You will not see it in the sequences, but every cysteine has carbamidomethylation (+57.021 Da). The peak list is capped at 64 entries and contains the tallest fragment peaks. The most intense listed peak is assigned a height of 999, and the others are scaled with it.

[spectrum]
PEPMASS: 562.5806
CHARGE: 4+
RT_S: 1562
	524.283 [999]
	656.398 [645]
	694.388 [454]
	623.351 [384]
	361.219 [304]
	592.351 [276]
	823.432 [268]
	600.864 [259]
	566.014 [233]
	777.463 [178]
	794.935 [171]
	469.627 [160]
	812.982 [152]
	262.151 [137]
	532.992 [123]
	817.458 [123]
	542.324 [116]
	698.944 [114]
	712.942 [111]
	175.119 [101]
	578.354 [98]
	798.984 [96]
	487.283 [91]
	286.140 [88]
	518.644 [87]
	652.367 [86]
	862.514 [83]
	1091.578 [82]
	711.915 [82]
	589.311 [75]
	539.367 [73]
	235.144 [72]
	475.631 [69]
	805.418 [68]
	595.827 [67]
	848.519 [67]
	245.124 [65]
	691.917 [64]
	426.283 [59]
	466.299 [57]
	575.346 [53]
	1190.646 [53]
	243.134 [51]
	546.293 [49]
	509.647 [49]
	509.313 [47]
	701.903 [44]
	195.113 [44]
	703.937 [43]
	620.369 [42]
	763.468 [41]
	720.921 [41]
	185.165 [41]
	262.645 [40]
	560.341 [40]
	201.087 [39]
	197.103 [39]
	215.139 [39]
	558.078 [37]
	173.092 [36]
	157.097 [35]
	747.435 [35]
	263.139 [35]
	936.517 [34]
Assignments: 175.119 (y1), 262.151 (y2), 361.219 (y3), 524.283 (y4), 262.645 (y4²⁺), 623.351 (y5), 694.388 (y6), 823.432 (y7), 936.517 (y8), 426.283 (b4), 539.367 (b5), 817.458 (b7), 487.283 (b8²⁺), 592.351 (b10²⁺), 656.398 (b11²⁺), 712.942 (b12²⁺), 475.631 (b12³⁺), 777.463 (b13²⁺), 518.644 (b13³⁺), 812.982 (b14²⁺), 542.324 (b14³⁺), 862.514 (b15²⁺), 575.346 (b15³⁺), 245.124 (y2-NH3), 805.418 (y7-H2O), 197.103 (b2-NH3), 703.937 (b12-H2O²⁺), 558.078 (p-H2O⁴⁺), 173.092 (int(EA-CO)), 201.087 (int(EA)), 215.139 (int(IE-CO)), 235.144 (int(VY-CO)), 243.134 (int(IE)), 263.139 (int(VY))
First choice: GRLVLYDRPLKIEAVYVSR
Est. probability: 99%
PTMs: none; Formula: C103H171N29O27; Explained intensity: 68%; Protein's organism: Homo sapiens; Neutral mass: 2246.293 Da; Residues the ladder does not order: G1-V4, Y6-D7, P9-L10

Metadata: Sample from Homo sapiens. Sample details: strain: HEK293T; material: cells; treatment: MAGED2 R446C bait; genotype: MAGED2 R446C. Proteolytic enzyme: trypsin. Fragmentation method: HCD.